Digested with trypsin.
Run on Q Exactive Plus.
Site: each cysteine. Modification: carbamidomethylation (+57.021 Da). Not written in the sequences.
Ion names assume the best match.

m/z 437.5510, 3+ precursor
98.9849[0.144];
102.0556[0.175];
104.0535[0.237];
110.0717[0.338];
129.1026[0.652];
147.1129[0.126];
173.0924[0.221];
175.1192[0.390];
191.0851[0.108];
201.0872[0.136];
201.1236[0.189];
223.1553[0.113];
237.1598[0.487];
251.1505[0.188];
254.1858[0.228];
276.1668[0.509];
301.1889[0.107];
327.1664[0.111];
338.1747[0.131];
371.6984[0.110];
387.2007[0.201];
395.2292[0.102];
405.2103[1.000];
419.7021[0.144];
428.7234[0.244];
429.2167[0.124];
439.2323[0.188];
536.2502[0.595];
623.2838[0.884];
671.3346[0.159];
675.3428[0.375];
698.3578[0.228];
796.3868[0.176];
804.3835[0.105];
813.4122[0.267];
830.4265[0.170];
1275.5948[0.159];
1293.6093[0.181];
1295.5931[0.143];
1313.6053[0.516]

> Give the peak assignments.
* 175.1192 = y(1) +R
* 276.1668 = y(2) +T
* 405.2103 = y(3) +E
* 536.2502 = y(4) +M
* 623.2838 = y(5) +S
* 129.1026 = b(2)²⁺ +KK
* 387.2007 = y(3)-H2O
* 671.3346 = b(6)-NH3
* 102.0556 = imm. E
* 104.0535 = imm. M

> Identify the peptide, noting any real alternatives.
KKESTNSMETR (prob. 0.99)

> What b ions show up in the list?
b2.

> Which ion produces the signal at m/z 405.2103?
The peak at m/z 405.2103 is y(3): the last 3 residues (ETR), charge 1+.